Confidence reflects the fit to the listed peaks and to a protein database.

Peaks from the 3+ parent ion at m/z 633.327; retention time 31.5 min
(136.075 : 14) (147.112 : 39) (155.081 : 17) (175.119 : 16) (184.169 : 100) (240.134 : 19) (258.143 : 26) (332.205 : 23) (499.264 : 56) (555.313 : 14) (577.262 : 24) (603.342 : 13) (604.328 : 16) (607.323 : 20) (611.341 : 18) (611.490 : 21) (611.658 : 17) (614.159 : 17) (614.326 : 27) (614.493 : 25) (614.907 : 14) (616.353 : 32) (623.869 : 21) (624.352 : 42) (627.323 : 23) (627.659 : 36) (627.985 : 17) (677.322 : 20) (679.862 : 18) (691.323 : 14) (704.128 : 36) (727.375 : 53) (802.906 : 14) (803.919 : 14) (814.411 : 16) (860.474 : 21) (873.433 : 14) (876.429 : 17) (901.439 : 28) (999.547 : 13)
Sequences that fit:
1. RGGEVLDSSHDDIKLEK: 99%
Modifications: none
Elemental formula: C79H132N24O30
Intensity explained: 37%
Backbone bonds with an ion: 8 of 16
Organism: Homo sapiens
Precursor neutral mass: 1896.959 Da
Order taken from the database: R1-V5, L6-D7, D12-I13, K14-E16
Fragment annotation: 147.112 y_1, 860.474 y_7, 499.264 b_5, 727.375 b_7, 814.411 b_8, 901.439 b_9, 577.262 b_11^2, 691.323 b_13^2, 876.429 b_16^2, 258.143 y_2-18, 802.906 b_15-18^2, 627.323 precursor-18^3, 627.659 precursor-18^3 iso1

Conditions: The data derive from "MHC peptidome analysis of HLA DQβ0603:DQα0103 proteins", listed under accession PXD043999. Source organism: Homo sapiens. No protease step here; the peptides were measured undigested. The spectra come from Q Exactive, and fragmentation was by HCD.